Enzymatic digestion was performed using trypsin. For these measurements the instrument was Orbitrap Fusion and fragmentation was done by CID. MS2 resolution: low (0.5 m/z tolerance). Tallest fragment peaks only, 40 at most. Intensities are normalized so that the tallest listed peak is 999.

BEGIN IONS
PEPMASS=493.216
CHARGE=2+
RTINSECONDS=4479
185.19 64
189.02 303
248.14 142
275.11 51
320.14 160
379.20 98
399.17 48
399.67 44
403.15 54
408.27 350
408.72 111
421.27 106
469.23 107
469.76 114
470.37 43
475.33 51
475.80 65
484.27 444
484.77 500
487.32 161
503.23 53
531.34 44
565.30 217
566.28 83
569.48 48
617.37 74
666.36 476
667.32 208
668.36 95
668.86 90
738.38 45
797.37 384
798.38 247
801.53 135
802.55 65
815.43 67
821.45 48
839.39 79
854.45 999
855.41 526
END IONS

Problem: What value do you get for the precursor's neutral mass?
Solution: A neutral mass of 984.417 Da follows from (m/z − 1.00728) × 2.

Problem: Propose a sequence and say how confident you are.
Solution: MGMTWMTK
ID confidence: 0.99

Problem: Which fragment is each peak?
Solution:
b2	189.02
y2	248.14
b3	320.14
y3	379.20
y6++	399.17
b4-H2O	403.15
b4	421.27
p-H2O++	484.27
y4	565.30
y4 iso1	566.28
y5	666.36
y5 iso1	667.32
b6	738.38
y6	797.37
y6 iso1	798.38
b7-H2O	821.45
b7	839.39
y7	854.45
y7 iso1	855.41

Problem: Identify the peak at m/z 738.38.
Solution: m/z 738.38, ion b6, the first 6 residues (MGMTWM), charge 1+.

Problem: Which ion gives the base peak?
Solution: m/z 854.45 is y7: the last 7 residues (GMTWMTK), charge 1+.

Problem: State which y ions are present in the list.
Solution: y2, y3, y4, y5, y6 and y7.